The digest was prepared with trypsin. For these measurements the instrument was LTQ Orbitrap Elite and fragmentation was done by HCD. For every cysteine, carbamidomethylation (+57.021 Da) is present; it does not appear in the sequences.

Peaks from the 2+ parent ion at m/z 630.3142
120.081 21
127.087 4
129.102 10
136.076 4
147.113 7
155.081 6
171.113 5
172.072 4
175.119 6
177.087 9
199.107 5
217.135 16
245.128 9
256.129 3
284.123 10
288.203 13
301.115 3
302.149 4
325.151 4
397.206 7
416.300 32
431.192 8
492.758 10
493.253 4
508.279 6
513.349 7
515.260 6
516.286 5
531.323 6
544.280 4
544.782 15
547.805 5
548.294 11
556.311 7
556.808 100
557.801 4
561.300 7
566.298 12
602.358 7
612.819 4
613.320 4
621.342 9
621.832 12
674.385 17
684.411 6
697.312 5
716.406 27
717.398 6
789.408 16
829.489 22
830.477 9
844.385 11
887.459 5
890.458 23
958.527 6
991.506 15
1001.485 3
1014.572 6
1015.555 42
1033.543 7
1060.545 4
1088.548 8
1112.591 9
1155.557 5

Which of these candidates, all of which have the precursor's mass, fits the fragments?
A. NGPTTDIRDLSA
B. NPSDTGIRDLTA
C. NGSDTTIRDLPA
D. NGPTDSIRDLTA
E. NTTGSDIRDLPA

Pick A, NGPTTDIRDLSA.

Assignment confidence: 99%
Assignments: b2 172.072 | y2 177.087 | y5-NH3 544.280 | y10++ 544.782 | y5 561.300 | y6 674.385 | y7 789.408 | y8 890.458 | y9 991.506 | y10 1088.548